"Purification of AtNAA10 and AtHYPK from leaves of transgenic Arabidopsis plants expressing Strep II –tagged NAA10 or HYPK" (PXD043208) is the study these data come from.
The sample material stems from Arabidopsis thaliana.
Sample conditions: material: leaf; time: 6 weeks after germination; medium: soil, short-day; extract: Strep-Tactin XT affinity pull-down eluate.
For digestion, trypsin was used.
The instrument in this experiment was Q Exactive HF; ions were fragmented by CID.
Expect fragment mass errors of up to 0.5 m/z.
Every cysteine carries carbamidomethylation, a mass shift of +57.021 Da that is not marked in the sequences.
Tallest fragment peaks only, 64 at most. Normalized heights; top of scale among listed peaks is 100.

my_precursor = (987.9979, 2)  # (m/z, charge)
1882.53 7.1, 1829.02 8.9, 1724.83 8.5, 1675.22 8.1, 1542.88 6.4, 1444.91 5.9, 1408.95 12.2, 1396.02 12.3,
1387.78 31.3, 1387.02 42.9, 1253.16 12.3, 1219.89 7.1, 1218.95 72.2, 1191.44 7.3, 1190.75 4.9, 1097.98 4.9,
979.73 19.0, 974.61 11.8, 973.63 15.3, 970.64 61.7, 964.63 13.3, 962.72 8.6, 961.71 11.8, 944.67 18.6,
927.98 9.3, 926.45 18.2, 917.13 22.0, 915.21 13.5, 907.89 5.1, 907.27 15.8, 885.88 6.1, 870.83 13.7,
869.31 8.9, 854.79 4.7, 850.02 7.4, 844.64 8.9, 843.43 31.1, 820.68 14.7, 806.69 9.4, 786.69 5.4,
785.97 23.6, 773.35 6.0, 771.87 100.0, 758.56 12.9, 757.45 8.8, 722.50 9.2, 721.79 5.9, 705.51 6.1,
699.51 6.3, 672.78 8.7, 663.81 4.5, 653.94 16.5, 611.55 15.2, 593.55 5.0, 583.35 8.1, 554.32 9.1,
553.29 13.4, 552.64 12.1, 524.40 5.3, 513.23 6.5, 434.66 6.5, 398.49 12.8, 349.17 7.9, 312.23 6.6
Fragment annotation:
771.87  y15(2+)
870.83  y9
915.21  b19(2+)
944.67  y19(2+)
973.63  b10-H2O
974.61  b10-H2O+i
1190.75  a12
1218.95  b12
1219.89  b12+i
1387.02  b14
1829.02  b19
Peptide matches:
1. SGSSDVRQSSNLPAGSGQLK 0.90
Formula: C79H135N27O32
Error: +2.3 ppm
Share of listed intensity explained: 33%
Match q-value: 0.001
Observed mass: 1973.981 Da